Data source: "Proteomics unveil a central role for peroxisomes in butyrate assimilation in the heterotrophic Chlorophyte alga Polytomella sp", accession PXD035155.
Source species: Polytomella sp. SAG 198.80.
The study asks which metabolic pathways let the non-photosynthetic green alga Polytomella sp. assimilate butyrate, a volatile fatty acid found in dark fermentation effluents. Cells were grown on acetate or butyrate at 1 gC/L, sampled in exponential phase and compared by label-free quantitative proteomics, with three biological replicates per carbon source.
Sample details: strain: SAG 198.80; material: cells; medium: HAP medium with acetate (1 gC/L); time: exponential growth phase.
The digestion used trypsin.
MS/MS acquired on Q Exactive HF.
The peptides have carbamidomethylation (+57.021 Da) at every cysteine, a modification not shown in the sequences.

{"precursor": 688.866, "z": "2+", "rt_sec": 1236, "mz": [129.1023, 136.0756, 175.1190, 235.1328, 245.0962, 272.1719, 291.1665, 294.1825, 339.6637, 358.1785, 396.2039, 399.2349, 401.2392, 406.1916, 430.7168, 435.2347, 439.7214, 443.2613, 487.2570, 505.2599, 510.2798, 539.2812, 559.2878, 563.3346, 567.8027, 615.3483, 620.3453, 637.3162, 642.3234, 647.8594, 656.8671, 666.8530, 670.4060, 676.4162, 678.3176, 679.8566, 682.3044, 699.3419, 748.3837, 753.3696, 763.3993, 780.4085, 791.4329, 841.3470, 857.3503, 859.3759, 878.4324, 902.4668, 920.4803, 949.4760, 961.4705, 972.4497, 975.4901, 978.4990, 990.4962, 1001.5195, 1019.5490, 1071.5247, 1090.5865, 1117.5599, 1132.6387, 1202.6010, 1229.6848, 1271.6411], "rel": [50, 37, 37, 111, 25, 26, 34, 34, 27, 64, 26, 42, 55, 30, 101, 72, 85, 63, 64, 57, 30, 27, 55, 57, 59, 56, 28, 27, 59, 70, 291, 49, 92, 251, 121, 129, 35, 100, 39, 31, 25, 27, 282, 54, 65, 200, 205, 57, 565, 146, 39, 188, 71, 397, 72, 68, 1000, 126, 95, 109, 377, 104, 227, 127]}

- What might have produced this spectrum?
  M[+15.9949]PIVEDLKYPR
Confidence: 99%

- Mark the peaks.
  1019.5490 y8
920.4803 y7
1132.6387 y9
656.8671 parent-CH4SO++
791.4329 y6
676.4162 y5
1229.6848 y10
679.8566 parent-H2O++
1202.6010 b10
435.2347 y3
358.1785 b3
902.4668 y7-H2O
563.3346 y4
615.3483 y10++
136.0756 immonium Y
175.1190 y1
294.1825 b3-CH4SO
510.2798 y8++
637.3162 b6-CH4SO
272.1719 y2
245.0962 b2

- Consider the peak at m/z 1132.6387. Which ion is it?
  Assignment for m/z 1132.6387: y9, i.e. the last 9 residues (IVEDLKYPR), charge 1+.